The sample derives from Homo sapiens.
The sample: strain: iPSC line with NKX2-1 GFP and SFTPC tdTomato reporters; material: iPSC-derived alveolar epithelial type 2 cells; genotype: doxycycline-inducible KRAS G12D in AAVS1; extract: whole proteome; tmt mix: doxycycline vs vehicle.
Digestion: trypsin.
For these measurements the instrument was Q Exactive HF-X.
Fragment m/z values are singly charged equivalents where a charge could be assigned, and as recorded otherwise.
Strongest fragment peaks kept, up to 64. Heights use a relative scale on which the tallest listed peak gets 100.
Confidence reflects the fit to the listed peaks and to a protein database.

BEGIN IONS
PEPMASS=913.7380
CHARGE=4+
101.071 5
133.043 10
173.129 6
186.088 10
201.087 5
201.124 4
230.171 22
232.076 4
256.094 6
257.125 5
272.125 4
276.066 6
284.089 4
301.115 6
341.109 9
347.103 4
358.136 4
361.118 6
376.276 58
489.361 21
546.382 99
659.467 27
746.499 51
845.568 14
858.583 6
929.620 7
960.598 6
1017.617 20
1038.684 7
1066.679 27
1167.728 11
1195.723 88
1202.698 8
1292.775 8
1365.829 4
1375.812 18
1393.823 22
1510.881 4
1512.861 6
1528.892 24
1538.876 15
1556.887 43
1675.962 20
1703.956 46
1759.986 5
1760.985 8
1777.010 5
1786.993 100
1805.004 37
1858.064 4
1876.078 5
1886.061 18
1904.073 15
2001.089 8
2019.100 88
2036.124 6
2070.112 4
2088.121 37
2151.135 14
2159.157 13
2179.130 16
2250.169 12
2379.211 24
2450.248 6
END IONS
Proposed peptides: {"(+229.16)-TGLK(+229.16)AHEPTYFTVDC(+57.02)AEAGQGDVSIGIK(+229.16)": "very strong, 99%"}
Modified residues: a TMT 6/10/11-plex tag on the N-terminus, a TMT 6/10/11-plex tag on K4, carbamidomethylation on C15 and a TMT 6/10/11-plex tag on K28
Elemental formula: C153[13C]12H262N37[15N]3O50S
Calculated monoisotopic mass: 3650.9223 Da
Mass error: +0.2 ppm
Protein: Filamin-A (FLNA, P21333)
Position in protein: 782-809
Precursor neutral mass: 3650.923 Da
Order taken from the database: T1-K4, G19-Q20
Interpreted peaks: imm. Q (101.071) | imm. C(cam) (133.043) | internal TV-CO (173.129) | internal GQ (186.088) | internal AE (201.087) | internal TV (201.124) | whole tag (230.171) | internal C(+57.02)A (232.076) | internal AGQ (257.125) | internal AEA (272.125) | internal DC(+57.02) (276.066) | internal QGD (301.115) | internal DC(+57.02)A (347.103) | internal GQGD (358.136) | internal C(+57.02)AE (361.118) | y1 (376.276) | y2 (489.361) | y3 (546.382) | y4 (659.467) | y5 (746.499) | y6 (845.568) | b4 (858.583) | b5 (929.620) | y7 (960.598) | y8 (1017.617) | a6 (1038.684) | b6 (1066.679) | a7 (1167.728) | b7 (1195.723) | y10 (1202.698) | b8 (1292.775) | a9 (1365.829) | b9-H2O (1375.812) | b9 (1393.823) | a10 (1528.892) | b10-H2O (1538.876) | b10 (1556.887) | a11 (1675.962) | b11 (1703.956) | a12 (1777.010) | b12-H2O (1786.993) | b12 (1805.004) | a13 (1876.078) | b13-H2O (1886.061) | b13 (1904.073) | b14-H2O (2001.089) | b14 (2019.100) | a15 (2151.135) | b15 (2179.130) | b16 (2250.169) | b17 (2379.211) | b18 (2450.248)